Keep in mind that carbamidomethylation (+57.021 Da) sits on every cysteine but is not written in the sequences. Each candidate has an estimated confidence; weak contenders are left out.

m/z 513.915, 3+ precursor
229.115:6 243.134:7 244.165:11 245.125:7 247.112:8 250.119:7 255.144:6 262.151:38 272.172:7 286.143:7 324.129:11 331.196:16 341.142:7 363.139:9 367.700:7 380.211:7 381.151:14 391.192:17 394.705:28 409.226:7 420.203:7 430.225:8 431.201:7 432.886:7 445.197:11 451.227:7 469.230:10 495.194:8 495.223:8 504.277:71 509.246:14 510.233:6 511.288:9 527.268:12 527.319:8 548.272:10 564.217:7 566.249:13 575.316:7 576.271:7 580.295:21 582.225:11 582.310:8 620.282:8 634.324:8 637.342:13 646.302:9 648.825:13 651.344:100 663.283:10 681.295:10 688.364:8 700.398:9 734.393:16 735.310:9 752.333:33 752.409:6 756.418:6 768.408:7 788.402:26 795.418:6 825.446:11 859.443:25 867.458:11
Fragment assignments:
mz,ion
262.151,y2
391.192,y3
504.277,y4
651.344,y5
788.402,y6
394.705,y6 2+
859.443,y7
430.225,y7 2+
580.295,y10 2+
648.825,y11 2+
432.886,y11 3+
381.151,b3
495.194,b4
582.225,b5
681.295,b6
752.333,b7
445.197,b8 2+
245.125,y2-NH3
634.324,y5-NH3
363.139,b3-H2O
564.217,b5-H2O
663.283,b6-H2O
735.310,b7-NH3
243.134,int LE
Rank 1: DQHNSVAHFLESR (99%)
Modified residues: none
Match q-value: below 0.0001
Stretches of unproven order: D1-Q2, S12-R13

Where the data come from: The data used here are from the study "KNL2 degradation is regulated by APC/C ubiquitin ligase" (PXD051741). In terms of species, the sample is from Arabidopsis thaliana. Digest: trypsin. Run on maXis.